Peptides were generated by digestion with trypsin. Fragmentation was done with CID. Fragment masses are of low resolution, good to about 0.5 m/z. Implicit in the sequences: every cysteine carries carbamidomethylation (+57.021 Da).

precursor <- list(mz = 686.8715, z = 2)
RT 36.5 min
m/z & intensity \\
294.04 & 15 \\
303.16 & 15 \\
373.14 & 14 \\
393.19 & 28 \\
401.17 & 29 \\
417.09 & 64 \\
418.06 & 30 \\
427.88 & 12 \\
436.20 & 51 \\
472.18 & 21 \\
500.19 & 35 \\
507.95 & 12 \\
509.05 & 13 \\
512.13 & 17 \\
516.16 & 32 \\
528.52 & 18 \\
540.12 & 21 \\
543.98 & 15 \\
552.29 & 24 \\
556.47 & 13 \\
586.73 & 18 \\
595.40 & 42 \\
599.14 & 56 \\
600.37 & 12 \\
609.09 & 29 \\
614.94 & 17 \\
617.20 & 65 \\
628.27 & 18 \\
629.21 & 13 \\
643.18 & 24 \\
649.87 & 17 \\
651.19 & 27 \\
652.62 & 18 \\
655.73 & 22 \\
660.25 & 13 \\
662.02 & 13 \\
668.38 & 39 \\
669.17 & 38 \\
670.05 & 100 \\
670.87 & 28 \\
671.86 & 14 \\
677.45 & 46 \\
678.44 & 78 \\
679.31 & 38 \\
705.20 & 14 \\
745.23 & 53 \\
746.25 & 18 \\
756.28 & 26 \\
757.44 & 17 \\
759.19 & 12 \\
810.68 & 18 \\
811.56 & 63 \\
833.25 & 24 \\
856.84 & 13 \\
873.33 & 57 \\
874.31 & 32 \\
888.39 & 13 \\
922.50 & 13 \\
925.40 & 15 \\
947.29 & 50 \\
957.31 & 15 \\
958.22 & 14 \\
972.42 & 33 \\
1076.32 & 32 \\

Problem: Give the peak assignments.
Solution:
ion	m/z
y2+	303.16
y3+	417.09
y4+	516.16
y5+	617.20
y6+	745.23
y7+	873.33
y8+	972.42
y9++	552.29
b4+	401.17
b5+	500.19
b6+	628.27
b7+	756.28
a5+	472.18
a4+ or y6++	373.14
prec-H2O++	677.45
y6+ 13C	746.25
y7+ 13C	874.31

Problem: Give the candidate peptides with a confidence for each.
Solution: VGLMVQQTVNQR
Est. probability: 99%
Competing matches: none in contention

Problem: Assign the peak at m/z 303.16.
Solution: The peak at m/z 303.16 is y2+: the last 2 residues (QR), charge 1+.

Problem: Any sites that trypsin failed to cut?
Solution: None present.

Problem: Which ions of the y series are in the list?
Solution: y2, y3, y4, y5, y6, y7, y8 and y9.

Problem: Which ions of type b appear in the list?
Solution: b4, b5, b6 and b7.